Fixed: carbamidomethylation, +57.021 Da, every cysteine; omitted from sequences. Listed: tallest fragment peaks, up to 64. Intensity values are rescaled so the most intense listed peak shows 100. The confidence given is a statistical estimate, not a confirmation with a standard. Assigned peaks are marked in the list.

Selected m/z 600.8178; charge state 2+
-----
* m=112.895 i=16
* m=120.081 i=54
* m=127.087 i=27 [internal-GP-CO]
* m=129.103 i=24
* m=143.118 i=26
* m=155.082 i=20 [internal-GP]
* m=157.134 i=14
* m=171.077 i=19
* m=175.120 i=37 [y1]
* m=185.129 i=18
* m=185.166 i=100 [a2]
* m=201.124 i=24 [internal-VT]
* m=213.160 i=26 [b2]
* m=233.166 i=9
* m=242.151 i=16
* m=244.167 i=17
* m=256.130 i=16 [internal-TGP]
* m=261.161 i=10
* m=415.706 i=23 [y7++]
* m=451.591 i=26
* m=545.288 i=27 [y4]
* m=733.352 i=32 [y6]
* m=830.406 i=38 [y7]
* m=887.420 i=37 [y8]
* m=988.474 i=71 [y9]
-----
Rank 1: LVTGPMGPCLR
Estimated confidence: very strong, 99%
Mods: only the fixed ones | Error: +4.6 ppm | Bond coverage: 6 of 10 | From protein: Inter-alpha-trypsin inhibitor heavy chain H6 (ITIH6, Q6UXX5) | Species: Homo sapiens

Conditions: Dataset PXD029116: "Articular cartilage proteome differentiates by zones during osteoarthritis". The biological material was derived from Homo sapiens. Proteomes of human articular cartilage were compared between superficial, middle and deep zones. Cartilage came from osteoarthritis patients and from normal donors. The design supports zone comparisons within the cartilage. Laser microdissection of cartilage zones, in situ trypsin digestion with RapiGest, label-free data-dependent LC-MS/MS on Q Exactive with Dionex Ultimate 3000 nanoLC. Digested with trypsin. The data come from Q Exactive.